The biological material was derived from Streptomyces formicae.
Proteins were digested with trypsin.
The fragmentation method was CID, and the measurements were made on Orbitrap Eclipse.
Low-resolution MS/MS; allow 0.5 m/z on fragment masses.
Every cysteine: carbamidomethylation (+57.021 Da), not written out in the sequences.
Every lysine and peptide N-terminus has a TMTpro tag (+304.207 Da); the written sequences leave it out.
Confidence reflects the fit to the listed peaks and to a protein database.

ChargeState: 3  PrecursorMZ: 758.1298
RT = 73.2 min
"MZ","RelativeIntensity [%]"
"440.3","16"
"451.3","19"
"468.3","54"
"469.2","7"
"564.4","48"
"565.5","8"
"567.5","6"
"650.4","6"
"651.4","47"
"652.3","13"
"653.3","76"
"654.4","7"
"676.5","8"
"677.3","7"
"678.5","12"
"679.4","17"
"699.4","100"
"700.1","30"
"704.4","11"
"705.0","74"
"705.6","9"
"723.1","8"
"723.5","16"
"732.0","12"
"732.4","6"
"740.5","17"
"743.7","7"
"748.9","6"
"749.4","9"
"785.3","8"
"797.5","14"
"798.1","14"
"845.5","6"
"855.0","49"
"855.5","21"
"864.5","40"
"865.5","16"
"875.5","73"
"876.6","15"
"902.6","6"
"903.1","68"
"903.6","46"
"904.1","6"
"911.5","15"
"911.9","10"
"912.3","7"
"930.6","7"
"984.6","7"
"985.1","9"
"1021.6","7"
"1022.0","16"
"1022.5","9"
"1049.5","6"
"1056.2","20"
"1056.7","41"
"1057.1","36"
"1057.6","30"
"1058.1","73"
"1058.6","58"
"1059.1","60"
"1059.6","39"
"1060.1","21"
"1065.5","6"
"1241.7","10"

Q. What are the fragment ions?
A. {"y1": 451.3, "y2": 564.4, "y3": 679.4, "y5": 875.5, "y7²⁺": 705.0, "y9²⁺": 798.1, "y11²⁺": 903.1, "b1": 468.3, "b3": 678.5, "b4": 749.4, "b5": 864.5, "b7²⁺": 699.4, "b9²⁺": 797.5, "b11²⁺": 911.5, "y10-H2O²⁺": 845.5, "b11-H2O²⁺": 902.6, "a1": 440.3, "a3": 650.4, "b10²⁺ or y10²⁺": 855.0, "b1 isotope": 469.2, "b5 isotope": 865.5, "y5 isotope": 876.6}

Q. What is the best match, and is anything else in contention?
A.
#1 YPLADTKPVDIK 99%

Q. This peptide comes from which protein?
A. Putative membrane protein (KY5_2251c, A0A291Q6C3), residues 191 to 202.

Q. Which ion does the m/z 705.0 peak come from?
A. m/z 705.0 is due to y7²⁺, that is, the last 7 residues (TKPVDIK), charge 2+.

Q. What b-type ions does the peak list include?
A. b1, b3, b4, b5, b7, b9 and b11.

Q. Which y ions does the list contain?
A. y1, y2, y3, y5, y7, y9 and y11.